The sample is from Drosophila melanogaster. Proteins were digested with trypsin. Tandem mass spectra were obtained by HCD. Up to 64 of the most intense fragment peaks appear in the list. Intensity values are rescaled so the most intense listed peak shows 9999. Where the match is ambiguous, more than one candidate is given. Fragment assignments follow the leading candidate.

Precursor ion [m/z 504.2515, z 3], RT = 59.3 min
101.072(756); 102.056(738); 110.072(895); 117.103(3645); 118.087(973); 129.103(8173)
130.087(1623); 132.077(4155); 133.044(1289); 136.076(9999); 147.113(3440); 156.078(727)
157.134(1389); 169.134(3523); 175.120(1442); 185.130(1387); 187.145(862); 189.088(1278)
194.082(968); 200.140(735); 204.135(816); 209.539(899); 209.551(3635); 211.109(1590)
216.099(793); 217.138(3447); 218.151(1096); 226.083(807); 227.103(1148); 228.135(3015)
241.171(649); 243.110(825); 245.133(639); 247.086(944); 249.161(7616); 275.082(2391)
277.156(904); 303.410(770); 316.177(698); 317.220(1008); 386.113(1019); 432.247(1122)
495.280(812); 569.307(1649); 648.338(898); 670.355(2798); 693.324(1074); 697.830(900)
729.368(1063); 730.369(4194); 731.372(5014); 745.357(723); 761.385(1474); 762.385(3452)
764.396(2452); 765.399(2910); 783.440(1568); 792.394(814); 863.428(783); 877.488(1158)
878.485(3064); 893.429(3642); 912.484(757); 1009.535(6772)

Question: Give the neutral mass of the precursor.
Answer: Neutral mass: 1509.733 Da; formula: (m/z − 1.00728) × 3.

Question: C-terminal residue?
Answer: Lysine (K)

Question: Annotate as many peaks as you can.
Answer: y1 +K = 147.113 | y2 +A = 218.151 | y3 +V = 317.220 | y4 +D = 432.247 | y5 +H = 569.307 | y6 +T = 670.355 | y7 +L = 783.440 | y8 +E = 912.484 | y9 +P = 1009.535 | b2 +VQ = 228.135 | y1-H2O = 129.103 | y1-NH3 = 130.087 | y12-NH3²⁺ = 697.830 | b2-NH3 = 211.109 | a2 = 200.140 | internal-PELTHD = 693.324 | imm(Q) = 101.072 | imm(E) = 102.056 | imm(H) = 110.072 | imm(C(cam)) = 133.044

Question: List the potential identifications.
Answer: VQNC(cam)PELTHDVAK
Probability correct: 99%

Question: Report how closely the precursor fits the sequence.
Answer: Taking 504.2488 as the calculated m/z, the error equals +5.4 ppm.

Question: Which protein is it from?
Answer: GM01519p (Pld3, Q9VIF2), residues 246 to 258.

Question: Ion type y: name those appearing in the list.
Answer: y1, y2, y3, y4, y5, y6, y7, y8 and y9.